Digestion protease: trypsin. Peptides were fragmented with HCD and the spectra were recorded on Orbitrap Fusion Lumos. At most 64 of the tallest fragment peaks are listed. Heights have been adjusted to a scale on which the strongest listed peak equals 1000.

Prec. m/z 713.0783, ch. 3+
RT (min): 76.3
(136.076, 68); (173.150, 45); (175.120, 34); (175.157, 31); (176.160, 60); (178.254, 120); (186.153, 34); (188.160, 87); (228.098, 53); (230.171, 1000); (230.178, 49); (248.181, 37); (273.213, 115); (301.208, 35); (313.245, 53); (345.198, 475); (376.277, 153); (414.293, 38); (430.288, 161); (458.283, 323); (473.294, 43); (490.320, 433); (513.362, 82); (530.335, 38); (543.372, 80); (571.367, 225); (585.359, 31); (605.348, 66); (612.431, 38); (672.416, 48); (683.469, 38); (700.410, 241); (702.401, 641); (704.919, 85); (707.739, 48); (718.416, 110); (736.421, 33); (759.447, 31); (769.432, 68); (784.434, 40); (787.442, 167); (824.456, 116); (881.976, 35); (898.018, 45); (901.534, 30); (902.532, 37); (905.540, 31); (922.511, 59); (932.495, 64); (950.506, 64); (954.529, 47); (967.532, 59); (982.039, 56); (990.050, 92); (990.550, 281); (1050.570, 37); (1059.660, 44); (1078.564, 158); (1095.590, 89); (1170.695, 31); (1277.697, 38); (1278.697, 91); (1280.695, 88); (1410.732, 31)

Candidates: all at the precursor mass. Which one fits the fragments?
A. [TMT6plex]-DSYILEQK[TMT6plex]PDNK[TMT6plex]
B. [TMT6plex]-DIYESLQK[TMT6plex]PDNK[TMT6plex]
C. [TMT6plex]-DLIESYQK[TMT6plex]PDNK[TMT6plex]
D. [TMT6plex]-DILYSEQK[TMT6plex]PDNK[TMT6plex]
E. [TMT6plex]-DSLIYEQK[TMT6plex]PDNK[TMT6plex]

Chosen: C ([TMT6plex]-DLIESYQK[TMT6plex]PDNK[TMT6plex]).

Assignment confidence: 99%
Ion assignments:
136.076,imm Y
230.171,intact tag
345.198,b1
376.277,y1
430.288,a2
458.283,b2
473.294,y2-NH3
490.320,y2
530.335,y5^2
543.372,a3
571.367,b3
585.359,y6-H2O^2
605.348,y3
672.416,a4
700.410,b4
702.401,y4
718.416,b8^2
736.421,internal-SYQK[TMT6plex]
759.447,a5
769.432,b5-H2O
787.442,b5
824.456,b10^2
922.511,a6
932.495,b6-H2O
950.506,b6
1050.570,a7
1059.660,y5
1078.564,b7
1170.695,y6-NH3